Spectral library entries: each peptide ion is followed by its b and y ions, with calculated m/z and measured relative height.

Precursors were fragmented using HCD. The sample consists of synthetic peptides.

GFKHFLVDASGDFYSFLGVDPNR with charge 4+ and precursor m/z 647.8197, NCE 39
386.215 = 1000 y3
657.331 = 540 y6
637.812 = 190 b12++
175.119 = 180 y1
770.416 = 150 y7
501.242 = 100 y4
600.310 = 70 y5
617.319 = 60 b5
711.346 = 60 b13++
829.472 = 60 b7
730.404 = 50 b6
1274.616 = 50 b12
1004.516 = 40 y9
472.753 = 30 b8++
508.272 = 30 b9++
917.484 = 30 y8
944.499 = 30 b8
289.162 = 20 y2
551.788 = 20 b10++
836.394 = 20 b15++
1015.536 = 20 b9
205.097 = 10 b2
470.251 = 10 b4
1102.568 = 10 b10
1421.685 = 10 b13

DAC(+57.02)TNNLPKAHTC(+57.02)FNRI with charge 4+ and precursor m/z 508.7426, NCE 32
622.322 = 1000 y10++
187.071 = 220 b2
562.623 = 190 y14+++
678.864 = 150 y11++
735.885 = 150 y12++
810.393 = 150 y6
792.907 = 140 y13++
709.345 = 130 y5
132.102 = 120 y1
549.314 = 120 y4
843.431 = 90 y14++
573.795 = 70 y9++
1018.489 = 70 y8
415.217 = 60 y10+++
528.940 = 60 y13+++
947.452 = 60 y7
474.229 = 50 y7++
509.748 = 50 y8++
347.102 = 40 b3
405.700 = 30 y6++
1243.636 = 30 y10
288.203 = 20 y2
355.176 = 20 y5++
402.246 = 20 y3

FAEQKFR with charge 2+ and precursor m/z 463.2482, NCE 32
707.383 = 1000 y5
778.421 = 640 y6
578.341 = 580 y4
389.714 = 510 y6++
219.113 = 400 b2
450.282 = 330 y3
322.187 = 220 y2
175.119 = 150 y1
348.155 = 90 b3
354.195 = 40 y5++
289.674 = 30 y4++
476.214 = 30 b4

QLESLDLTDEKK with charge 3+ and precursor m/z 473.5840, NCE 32
620.325 = 1000 y5
848.436 = 520 y7
519.277 = 480 y4
733.409 = 380 y6
275.208 = 370 y2
404.250 = 240 y3
524.780 = 200 y9++
424.722 = 190 y7++
367.208 = 170 y6++
310.666 = 160 y5++
147.113 = 140 y1
481.264 = 130 y8++
242.150 = 100 b2
371.193 = 70 b3
589.301 = 70 y10++
961.520 = 70 y8
686.336 = 60 b6
1048.552 = 60 y9
458.225 = 50 b4
260.142 = 30 y4++
636.820 = 20 b11++
202.629 = 10 y3++
645.843 = 10 y11++

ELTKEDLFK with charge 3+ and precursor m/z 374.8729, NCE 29
294.181 = 1000 y2
147.113 = 890 y1
440.742 = 690 y7++
651.335 = 570 y5
390.219 = 480 y6++
407.265 = 370 y3
522.292 = 230 y4
326.171 = 190 y5++
779.430 = 80 y6
243.134 = 60 b2
204.136 = 40 y3++
497.284 = 30 y8++
147.594 = 20 y2++
880.477 = 20 y7

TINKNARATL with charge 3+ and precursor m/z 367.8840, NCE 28
645.368 = 1000 y6
444.257 = 810 y8++
531.325 = 440 y5
387.235 = 280 y7++
500.799 = 230 y9++
132.102 = 210 y1
215.139 = 190 b2
773.463 = 160 y7
435.251 = 150 b8++
460.288 = 100 y4
485.775 = 100 b9++
233.150 = 70 y2
887.506 = 70 y8
399.733 = 60 b7++
642.357 = 60 b6
329.182 = 30 b3
571.320 = 10 b5
869.495 = 10 b8

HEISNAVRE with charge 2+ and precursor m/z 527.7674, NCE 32
788.426 = 1000 y7
917.469 = 720 y8
267.109 = 570 b2
675.342 = 390 y6
380.193 = 80 b3
454.241 = 60 b8++
588.310 = 60 y5
652.305 = 50 b6
304.162 = 30 y2
474.267 = 30 y4
581.268 = 30 b5
403.230 = 20 y3
467.225 = 10 b4

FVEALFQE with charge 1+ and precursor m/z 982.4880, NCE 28
447.224 = 1000 b4
560.308 = 580 b5
376.187 = 370 b3
247.144 = 290 b2
423.187 = 270 y3
707.376 = 250 b6
536.271 = 100 y4
607.309 = 70 y5
736.351 = 70 y6
835.435 = 60 b7

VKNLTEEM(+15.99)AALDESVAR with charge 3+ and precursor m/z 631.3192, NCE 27
676.326 = 1000 y6
789.410 = 960 y7
561.299 = 380 y5
860.447 = 340 y8
481.237 = 220 b8++
432.257 = 210 y4
931.484 = 190 y9
1103.540 = 190 b10
552.274 = 170 b10++
455.298 = 150 b4
516.755 = 150 b9++
1032.503 = 120 b9
175.119 = 100 y1
556.345 = 100 b5
246.156 = 90 y2
814.430 = 90 b7
961.466 = 80 b8
228.171 = 70 b2
345.224 = 70 y3
395.209 = 60 y7++
685.388 = 60 b6
539.763 = 30 y10++